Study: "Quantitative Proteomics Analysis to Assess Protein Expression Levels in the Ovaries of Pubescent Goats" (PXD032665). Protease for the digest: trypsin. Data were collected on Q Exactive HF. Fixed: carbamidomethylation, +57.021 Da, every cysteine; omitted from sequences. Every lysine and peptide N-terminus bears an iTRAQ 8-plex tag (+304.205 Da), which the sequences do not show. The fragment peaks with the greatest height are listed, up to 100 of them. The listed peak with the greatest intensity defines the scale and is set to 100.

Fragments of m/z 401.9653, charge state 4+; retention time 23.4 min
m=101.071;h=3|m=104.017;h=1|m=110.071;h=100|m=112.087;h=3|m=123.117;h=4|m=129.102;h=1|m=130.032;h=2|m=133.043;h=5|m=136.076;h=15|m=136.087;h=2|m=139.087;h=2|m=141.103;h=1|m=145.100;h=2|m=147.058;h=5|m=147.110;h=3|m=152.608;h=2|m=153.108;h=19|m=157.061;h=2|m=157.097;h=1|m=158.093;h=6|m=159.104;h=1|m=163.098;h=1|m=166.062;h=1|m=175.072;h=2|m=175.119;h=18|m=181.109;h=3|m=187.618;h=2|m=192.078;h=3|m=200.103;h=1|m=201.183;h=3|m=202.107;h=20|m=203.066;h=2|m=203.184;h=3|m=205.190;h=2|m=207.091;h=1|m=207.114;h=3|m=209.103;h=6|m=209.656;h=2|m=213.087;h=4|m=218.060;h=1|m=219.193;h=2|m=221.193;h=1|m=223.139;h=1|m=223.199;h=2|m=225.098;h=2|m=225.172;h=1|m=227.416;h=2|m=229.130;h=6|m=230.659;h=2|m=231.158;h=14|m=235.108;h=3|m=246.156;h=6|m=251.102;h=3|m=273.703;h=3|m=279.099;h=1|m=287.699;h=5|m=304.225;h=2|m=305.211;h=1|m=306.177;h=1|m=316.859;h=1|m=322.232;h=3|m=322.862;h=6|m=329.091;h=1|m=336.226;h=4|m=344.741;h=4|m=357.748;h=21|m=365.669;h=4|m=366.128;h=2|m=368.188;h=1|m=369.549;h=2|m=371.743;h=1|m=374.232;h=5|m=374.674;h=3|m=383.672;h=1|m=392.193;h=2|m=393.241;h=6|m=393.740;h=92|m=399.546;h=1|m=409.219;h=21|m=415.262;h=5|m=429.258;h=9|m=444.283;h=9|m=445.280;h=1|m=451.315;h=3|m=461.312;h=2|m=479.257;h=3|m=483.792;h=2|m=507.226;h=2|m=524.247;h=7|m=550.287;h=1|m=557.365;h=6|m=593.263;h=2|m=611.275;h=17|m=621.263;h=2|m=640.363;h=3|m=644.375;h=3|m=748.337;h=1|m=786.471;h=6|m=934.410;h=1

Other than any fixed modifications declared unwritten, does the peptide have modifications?
No modifications to list.

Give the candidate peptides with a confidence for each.
RLPDAHSDYAR (99%)

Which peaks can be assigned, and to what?
ion	m/z
imm(H)	110.071
imm(R-NH3)	112.087
imm(Y)	136.076
y1-NH3+	158.093
internal-SD-CO	175.072
y1+	175.119
internal-AH-CO	181.109
internal-SD	203.066
internal-YA-CO	207.114
internal-AH	209.103
internal-PD	213.087
internal-HS	225.098
y2-NH3+	229.130
b1++	231.158
internal-YA	235.108
y2+	246.156
b2++	287.699
whole tag	305.211
b3++	336.226
y6-H2O++	365.669
internal-SDY	366.128
y6++	374.674
y3-NH3+	392.193
b4++	393.740
b8+++	399.546
y3+	409.219
b5++	429.258
b1+	461.312
y4-NH3+	507.226
y4+	524.247
b2-NH3+	557.365
y5-H2O+	593.263
y5+	611.275
y6+	748.337
b4+	786.471
y8+	934.410

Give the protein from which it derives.
RNA-binding protein 14 (RBM14, A0A452FGU3), residues 637 to 647.

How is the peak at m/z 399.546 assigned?
That peak, m/z 399.546, is b8+++: the first 8 residues (RLPDAHSD), charge 3+.

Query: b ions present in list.
b1, b2, b3, b4, b5 and b8.